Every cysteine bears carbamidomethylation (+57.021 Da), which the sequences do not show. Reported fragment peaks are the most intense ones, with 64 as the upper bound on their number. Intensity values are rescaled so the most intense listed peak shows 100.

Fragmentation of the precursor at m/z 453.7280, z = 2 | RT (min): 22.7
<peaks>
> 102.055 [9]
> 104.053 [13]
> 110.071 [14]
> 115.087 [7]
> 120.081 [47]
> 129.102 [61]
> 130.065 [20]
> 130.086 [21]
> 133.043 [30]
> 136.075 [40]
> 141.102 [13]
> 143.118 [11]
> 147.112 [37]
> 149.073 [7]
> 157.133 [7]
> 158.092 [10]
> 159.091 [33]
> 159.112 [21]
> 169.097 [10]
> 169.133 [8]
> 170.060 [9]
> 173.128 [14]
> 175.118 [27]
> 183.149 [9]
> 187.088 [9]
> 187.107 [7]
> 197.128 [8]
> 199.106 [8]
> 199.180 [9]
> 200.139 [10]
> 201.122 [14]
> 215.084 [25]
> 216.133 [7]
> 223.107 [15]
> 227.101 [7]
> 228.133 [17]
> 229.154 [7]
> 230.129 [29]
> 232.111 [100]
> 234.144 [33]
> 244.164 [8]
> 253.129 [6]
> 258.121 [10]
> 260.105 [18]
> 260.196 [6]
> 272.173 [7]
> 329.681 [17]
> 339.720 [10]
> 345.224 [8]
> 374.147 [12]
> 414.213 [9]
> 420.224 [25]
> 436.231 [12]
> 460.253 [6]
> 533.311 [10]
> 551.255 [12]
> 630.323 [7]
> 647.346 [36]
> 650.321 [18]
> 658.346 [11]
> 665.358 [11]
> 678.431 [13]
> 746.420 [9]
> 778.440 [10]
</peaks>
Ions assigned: y1 (147.112), y2 (234.144), y3 (420.224), y4 (533.311), y5 (647.346), y6 (746.420), b2 (260.105), b3 (374.147), y1-H2O (129.102), y1-NH3 (130.086), y2-H2O (216.133), y5-NH3 (630.323), a1 (133.043), a2 (232.111), int. NLW (414.213), immonium W (159.091)
Call: CVNLWSK
Certainty: very strong
Chemical formula: C40H63N11O11S
Bonds covered: 6 of 6
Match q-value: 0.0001
Precursor neutral mass: 905.441 Da

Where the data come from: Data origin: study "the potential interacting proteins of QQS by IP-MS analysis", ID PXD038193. The biological source of the sample is Arabidopsis thaliana. Sample details: material: anthers; time: flower stage 12-15; genotype: wild type; extract: anti-FLAG immunoprecipitation. The sample was digested using trypsin. Instrument used: LTQ. Fragmentation used: HCD.